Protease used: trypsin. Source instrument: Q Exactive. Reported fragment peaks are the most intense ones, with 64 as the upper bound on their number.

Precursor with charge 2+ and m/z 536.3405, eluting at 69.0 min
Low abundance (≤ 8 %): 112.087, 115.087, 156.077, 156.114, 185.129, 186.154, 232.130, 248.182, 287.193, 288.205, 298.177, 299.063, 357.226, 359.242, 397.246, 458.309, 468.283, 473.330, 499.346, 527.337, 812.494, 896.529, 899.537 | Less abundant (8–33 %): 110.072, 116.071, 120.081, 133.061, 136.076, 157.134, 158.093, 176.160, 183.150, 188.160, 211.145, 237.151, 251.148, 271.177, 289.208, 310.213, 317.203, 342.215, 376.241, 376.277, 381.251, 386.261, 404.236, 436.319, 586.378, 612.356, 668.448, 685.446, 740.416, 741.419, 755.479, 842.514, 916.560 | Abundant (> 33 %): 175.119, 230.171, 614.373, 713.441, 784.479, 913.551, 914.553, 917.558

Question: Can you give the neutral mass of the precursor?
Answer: The m/z less the proton mass (1.00728), all multiplied by 2, is 1070.666 Da.

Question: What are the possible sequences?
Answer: [TMT6plex]-SSPIVALR 99%

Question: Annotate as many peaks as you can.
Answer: y1+ at 175.12; y2+ at 288.21; y3+ at 359.24; y4+ at 458.31; y6+ at 668.45; y7+ at 755.48; b1+ at 317.20; b2+ at 404.24; b4+ at 614.37; b5+ at 713.44; b6+ at 784.48; y1-NH3+ at 158.09; y2-NH3+ at 271.18; y3-NH3+ at 342.22; a1+ at 289.21; a2+ at 376.24; a4+ at 586.38; a5+ at 685.45; prec-H2O++ at 527.34; internal AL-CO at 157.13; internal PI-CO at 183.15; internal AL at 185.13; internal PI at 211.15; internal SPI at 298.18; internal PIV at 310.21; internal PIVA at 381.25; internal SPIV at 397.25; imm R-NH3 at 112.09; intact tag at 230.17

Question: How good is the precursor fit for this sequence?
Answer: Calculation gives m/z 536.3398, hence an error of +1.3 ppm.

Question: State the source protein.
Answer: Homoisocitrate dehydrogenase, mitochondrial (LYS12, P40495), residues 107 to 114.

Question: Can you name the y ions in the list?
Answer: y1, y2, y3, y4, y6 and y7.